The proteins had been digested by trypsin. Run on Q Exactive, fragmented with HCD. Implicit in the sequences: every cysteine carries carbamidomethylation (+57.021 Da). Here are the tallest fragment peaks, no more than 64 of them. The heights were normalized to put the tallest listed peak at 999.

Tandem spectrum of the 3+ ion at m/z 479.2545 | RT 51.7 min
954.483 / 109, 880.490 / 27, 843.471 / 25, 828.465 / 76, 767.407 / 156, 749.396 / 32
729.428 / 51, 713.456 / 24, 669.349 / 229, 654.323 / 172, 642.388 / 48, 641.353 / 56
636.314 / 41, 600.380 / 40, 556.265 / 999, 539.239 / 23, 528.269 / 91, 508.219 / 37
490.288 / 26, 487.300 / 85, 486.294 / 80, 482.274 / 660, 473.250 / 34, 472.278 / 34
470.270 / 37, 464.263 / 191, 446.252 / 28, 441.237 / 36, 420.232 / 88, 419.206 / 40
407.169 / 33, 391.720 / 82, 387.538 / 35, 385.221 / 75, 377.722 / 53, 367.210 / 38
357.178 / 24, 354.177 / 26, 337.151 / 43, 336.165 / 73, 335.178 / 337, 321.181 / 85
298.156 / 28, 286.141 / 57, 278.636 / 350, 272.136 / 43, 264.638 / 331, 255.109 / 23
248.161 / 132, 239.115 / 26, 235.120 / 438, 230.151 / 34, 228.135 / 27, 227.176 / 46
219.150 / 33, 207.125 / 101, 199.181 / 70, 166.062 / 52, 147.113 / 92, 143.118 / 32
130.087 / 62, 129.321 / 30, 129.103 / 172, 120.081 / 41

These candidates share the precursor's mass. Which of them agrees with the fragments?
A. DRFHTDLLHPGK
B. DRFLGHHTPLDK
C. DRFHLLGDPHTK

C. Compare the matched b and y ions: 6 for A, 4 for B and 16 for C.

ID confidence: near certain
Fragment matches: Imm-F at 120.081 | y1-H2O at 129.103 | y1-NH3 at 130.087 | y1 at 147.113 | int. LL-CO at 199.181 | int. PH-CO at 207.125 | int. LL at 227.176 | y2-H2O at 230.151 | int. PH at 235.120 | int. HT at 239.115 | y2 at 248.161 | b2-NH3 at 255.109 | b2 at 272.136 | b4++ at 278.636 | int. LGD at 286.141 | b5++ at 335.178 | int. PHT at 336.165 | y3-H2O at 367.210 | y3 at 385.221 | b6++ at 391.720 | int. GDPH at 407.169 | b3 at 419.206 | b7++ at 420.232 | int. RFH at 441.237 | y4-H2O at 464.263 | prec-H2O+++ at 473.250 | y4 at 482.274 | a4 at 528.269 | b4-NH3 at 539.239 | b4 at 556.265 | y6-H2O at 636.314 | a5 at 641.353 | y6 at 654.323 | b5 at 669.349 | y7-H2O at 749.396 | y7 at 767.407 | y8 at 880.490 | b8 at 954.483